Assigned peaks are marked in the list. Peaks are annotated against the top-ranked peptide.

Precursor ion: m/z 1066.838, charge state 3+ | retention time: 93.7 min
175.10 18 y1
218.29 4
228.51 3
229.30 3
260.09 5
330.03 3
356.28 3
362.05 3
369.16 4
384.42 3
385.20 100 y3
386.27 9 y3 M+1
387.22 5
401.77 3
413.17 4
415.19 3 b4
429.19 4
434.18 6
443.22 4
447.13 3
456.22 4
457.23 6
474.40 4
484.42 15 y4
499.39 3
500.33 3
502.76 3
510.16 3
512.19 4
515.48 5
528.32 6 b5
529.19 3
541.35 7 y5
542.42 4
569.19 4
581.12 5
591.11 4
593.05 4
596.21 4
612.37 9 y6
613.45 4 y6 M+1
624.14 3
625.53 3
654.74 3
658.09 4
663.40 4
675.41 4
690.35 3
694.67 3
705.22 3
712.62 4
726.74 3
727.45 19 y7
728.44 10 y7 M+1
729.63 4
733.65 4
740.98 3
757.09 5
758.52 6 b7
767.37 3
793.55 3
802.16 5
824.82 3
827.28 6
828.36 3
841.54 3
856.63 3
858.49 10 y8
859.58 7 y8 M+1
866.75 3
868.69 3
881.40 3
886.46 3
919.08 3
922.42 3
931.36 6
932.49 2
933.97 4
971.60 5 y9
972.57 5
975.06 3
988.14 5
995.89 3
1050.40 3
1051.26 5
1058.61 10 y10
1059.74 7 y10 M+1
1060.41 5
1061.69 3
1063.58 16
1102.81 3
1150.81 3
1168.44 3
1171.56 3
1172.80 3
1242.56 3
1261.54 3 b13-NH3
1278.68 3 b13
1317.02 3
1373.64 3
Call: VVSEITESN[Deamidated]GSSSMASVC[Carbamidomethyl]GGSLSLMDAGVPLR
Certainty: likely
Observed mass: 3197.492 Da

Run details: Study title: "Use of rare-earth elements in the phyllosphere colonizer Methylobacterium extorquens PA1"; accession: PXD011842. Sample organism: Methylorubrum extorquens PA1. Experimental condition: strain: PA1; material: bacterial cells. Enzymatic digestion was performed using trypsin. Note that the data were acquired on Orbitrap Fusion with HCD fragmentation. MS2 resolution: low (0.5 m/z tolerance).